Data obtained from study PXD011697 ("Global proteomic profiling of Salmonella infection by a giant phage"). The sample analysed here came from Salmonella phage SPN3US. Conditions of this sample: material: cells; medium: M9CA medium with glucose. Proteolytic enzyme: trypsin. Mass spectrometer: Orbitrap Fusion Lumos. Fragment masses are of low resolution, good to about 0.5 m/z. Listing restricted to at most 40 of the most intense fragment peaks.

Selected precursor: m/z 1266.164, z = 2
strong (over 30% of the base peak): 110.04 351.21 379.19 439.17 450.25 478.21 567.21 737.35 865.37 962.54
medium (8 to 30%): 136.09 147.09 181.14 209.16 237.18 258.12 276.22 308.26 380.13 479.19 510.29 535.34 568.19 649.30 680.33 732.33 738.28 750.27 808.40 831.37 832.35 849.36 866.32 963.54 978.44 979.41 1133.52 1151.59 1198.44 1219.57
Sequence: AVAHVGNTVISGLNGYIGAGIGAYEK, firm, 99%
Modified residues: none
Molecular formula: C113H179N31O35
Theoretical neutral mass: 2530.3180 Da
Explained intensity: 90%
Bond coverage: 19 of 25
Protein's organism: Salmonella phage
Order taken from the database: A1-H4, S11-L13, G15-Y16
Ion assignments: b4 = 379.19, b5 = 478.21, y9 = 865.37, y5 = 567.21, y7 = 737.35, a4 = 351.21, y3 = 439.17, a5 = 450.25, b10 = 962.54, imm(H) = 110.04, b9-H2O = 831.37, b9 = 849.36, b7 = 649.30, y10 = 978.44, y9 iso1 = 866.32, y12 = 1198.44, b8 = 750.27, y6 = 680.33, y8 = 808.40, b5 iso1 = 479.19, y2 = 276.22, b6 = 535.34, y4 = 510.29, y2-H2O = 258.12, b8-H2O = 732.33, b4 iso1 = 380.13, b13 = 1219.57, y7 iso1 = 738.28, b10 iso1 = 963.54, imm(Y) = 136.09, y5 iso1 = 568.19, y1 = 147.09, y10 iso1 = 979.41